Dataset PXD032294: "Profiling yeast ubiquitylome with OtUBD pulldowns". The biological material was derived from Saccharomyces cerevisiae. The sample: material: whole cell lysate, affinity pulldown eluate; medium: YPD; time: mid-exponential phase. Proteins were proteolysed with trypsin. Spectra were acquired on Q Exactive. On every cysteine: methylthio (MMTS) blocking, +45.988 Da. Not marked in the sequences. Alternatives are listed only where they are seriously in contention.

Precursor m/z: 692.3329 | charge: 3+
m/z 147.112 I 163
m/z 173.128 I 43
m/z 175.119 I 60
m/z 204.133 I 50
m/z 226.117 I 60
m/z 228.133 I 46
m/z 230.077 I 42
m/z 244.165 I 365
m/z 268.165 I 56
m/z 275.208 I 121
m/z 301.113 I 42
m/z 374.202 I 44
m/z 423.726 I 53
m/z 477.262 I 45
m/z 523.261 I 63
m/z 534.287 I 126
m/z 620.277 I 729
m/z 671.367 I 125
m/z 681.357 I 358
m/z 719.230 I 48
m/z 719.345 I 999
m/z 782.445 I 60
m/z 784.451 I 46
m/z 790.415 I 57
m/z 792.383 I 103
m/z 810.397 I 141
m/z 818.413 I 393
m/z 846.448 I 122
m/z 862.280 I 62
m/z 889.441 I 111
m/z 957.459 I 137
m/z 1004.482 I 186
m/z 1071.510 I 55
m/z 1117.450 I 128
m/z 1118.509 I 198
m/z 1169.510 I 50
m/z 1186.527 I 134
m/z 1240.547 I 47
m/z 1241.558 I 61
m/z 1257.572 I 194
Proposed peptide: RYNADVVADNFEFGSDKK - 99%
Modifications: none
Chemical formula: C91H135N25O31
Error: +0.6 ppm
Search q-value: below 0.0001
From protein: Vacuolar import and degradation protein 27 (VID27, P40157)
Position in protein: 729-746
Species: Saccharomyces cerevisiae
Order taken from the database: R1-D5, S15-D16
Ions assigned:
- y1, 147.112
- y2, 275.208
- y4, 477.262
- y5, 534.287
- y6, 681.357
- y7, 810.397
- y8, 957.459
- y9, 1071.510
- y10, 1186.527
- y11, 1257.572
- b5, 620.277
- b6, 719.345
- b7, 818.413
- b8, 889.441
- b9, 1004.482
- b10, 1118.509
- y7-H2O, 792.383
- y10-NH3, 1169.510
- y11-NH3, 1240.547
- a7, 790.415
- internal-DN, 230.077
- internal-NAD, 301.113
- y11-NH3 isotope, 1241.558